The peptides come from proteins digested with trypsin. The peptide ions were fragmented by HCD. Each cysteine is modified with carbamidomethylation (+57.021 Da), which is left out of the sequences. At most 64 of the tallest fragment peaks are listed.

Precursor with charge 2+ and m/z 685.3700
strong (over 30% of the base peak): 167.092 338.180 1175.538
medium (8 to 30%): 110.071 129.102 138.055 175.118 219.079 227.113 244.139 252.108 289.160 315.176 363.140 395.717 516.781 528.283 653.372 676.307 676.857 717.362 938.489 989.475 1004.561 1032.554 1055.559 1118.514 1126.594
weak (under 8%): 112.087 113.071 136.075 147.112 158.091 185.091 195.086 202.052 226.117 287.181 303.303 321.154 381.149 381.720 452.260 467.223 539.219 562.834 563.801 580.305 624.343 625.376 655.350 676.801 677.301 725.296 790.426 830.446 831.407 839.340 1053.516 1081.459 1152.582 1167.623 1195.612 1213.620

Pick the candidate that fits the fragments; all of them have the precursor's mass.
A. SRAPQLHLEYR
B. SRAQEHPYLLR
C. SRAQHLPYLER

A.

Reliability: 99%
Labelled peaks: 110.071 is imm(H), 112.087 is imm(R-17), 136.075 is imm(Y), 158.091 is y1-17, 175.118 is y1, 226.117 is internal PQ, 227.113 is b2-17, 244.139 is b2, 287.181 is a3, 315.176 is b3, 321.154 is y2-17, 338.180 is y2, 395.717 is b7^2, 452.260 is b8^2, 467.223 is y3, 516.781 is b9^2, 528.283 is y8^2, 563.801 is y9^2, 580.305 is y4, 625.376 is a6, 653.372 is b6, 676.857 is parent-17^2, 717.362 is y5, 790.426 is b7, 830.446 is y6, 1004.561 is a9, 1032.554 is b9, 1055.559 is y8, 1126.594 is y9, 1167.623 is a10, 1195.612 is b10